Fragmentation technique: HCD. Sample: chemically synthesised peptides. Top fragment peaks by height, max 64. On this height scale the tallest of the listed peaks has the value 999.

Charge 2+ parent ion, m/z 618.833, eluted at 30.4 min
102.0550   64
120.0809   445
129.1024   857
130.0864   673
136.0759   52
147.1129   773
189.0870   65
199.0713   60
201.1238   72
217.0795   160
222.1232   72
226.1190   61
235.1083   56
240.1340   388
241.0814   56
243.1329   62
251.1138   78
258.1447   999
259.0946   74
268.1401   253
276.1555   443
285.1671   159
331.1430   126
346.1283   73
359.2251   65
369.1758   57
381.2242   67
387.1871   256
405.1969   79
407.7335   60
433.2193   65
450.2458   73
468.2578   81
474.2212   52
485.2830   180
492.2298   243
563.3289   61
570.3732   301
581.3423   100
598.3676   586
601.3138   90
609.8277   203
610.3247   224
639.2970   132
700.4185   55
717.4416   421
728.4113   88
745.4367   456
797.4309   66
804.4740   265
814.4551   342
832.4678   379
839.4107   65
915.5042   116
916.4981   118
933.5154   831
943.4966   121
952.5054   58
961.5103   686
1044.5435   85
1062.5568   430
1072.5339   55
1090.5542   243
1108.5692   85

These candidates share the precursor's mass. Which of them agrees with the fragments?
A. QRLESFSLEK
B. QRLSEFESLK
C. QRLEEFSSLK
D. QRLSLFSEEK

D, that is, QRLSLFSEEK. Matched b and y ions per candidate: 7 for A, 6 for B, 5 for C and 14 for D.

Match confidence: 0.99
Interpreted peaks:
147.1129,y1+
276.1555,y2+
405.1969,y3+
492.2298,y4+
639.2970,y5+
839.4107,y7+
952.5054,y8+
285.1671,b2+
485.2830,b4+
598.3676,b5+
745.4367,b6+
832.4678,b7+
961.5103,b8+
1090.5542,b9+
129.1024,y1-H2O+
130.0864,y1-NH3+
258.1447,y2-H2O+
387.1871,y3-H2O+
474.2212,y4-H2O+
268.1401,b2-NH3+
381.2242,b3-NH3+
468.2578,b4-NH3+
581.3423,b5-NH3+
728.4113,b6-NH3+
814.4551,b7-H2O+
407.7335,b7-H2O++
943.4966,b8-H2O+
1072.5339,b9-H2O+
570.3732,a5+
717.4416,a6+
804.4740,a7+
933.5154,a8+
1062.5568,a9+
609.8277,p-H2O++
610.3247,p-NH3++
201.1238,internal LS
235.1083,internal FS
241.0814,internal EE-H2O
259.0946,internal EE
102.0550,immonium E
120.0809,immonium F